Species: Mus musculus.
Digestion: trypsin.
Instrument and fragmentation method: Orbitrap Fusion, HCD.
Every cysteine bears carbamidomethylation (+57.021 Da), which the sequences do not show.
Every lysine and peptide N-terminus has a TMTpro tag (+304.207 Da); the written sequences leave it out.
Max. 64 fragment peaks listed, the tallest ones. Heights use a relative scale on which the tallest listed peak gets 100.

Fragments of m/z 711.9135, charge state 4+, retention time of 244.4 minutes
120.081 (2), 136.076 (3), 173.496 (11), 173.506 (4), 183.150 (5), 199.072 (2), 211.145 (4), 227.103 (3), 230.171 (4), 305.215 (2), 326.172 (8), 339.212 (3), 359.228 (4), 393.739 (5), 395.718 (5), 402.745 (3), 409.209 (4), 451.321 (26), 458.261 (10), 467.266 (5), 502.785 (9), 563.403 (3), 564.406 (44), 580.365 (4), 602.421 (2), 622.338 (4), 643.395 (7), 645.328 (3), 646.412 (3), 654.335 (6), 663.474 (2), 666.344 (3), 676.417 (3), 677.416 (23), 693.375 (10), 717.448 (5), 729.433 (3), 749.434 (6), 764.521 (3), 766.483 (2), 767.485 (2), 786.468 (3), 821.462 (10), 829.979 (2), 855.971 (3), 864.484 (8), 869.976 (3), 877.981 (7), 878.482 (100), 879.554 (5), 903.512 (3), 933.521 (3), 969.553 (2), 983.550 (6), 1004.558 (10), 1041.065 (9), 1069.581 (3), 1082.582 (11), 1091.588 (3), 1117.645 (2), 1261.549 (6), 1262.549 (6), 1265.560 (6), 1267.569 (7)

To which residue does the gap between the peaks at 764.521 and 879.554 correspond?
gap=115.033; residue=aspartate (D); residue mass=115.027

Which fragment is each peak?
y1 +K 451.321; y2 +L 564.406; y3 +V 663.474; y4 +T 764.521; y5 +D 879.554; b3 +STE 622.338; b4 +A 693.375; b6 +PL 903.512; b9 2+ +IIR 643.395; b11 2+ +PD 749.434; b13 2+ +SG 821.462; b14 2+ +N 878.482; b16 2+ +PL 983.550; b17 2+ +D 1041.065; b18 2+ +T 1091.588; b14-NH3 2+ 869.976; b18-H2O 2+ 1082.582; internal PL-CO 183.150; internal PL 211.145; internal PLD 326.172; tag ion 305.215

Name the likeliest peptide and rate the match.
STEAPLIIRPDSGNPLDTVLK
Probability: 0.99
Other possibilities: -
Probable co-eluting peptide: EVLASEAILNIPEK (3+, m/z 712.09): y2 580.365; b3 646.412; y3 677.416; b4 717.448; b6 933.521; b7 1004.558; b8 1117.645